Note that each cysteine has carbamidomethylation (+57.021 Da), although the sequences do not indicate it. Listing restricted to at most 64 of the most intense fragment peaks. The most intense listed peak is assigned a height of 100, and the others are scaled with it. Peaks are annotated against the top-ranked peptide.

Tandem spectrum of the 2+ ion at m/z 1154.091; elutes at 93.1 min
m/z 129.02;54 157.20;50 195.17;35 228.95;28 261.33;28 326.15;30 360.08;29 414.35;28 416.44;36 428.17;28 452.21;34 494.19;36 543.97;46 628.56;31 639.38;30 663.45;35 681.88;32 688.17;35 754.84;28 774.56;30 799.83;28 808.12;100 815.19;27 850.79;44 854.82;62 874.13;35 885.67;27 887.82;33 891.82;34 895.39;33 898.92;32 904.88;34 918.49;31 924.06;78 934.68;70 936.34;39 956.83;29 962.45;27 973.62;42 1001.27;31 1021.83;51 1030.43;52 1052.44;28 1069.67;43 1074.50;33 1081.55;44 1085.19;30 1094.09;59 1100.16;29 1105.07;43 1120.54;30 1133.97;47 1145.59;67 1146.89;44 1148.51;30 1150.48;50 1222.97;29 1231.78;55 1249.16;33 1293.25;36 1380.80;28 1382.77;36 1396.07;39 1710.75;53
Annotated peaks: 129.02 -> b2+, 157.20 -> y1-H2O+, 360.08 -> y3+, 639.38 -> b8-H2O+, 854.82 -> y17++, 904.88 -> y18++
Proposed sequence: GAAADLTGTLLTAWAYAGAGDGKR (weak)

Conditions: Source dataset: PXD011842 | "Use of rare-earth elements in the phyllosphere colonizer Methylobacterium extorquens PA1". This sample is of Methylorubrum extorquens PA1 origin. Conditions of this sample: strain: PA1; material: bacterial cells; setting: in planta (Arabidopsis thaliana phyllosphere). The peptides result from digestion with trypsin. Instrument and fragmentation method: Orbitrap Fusion, HCD. Fragment tolerance: 0.5 m/z.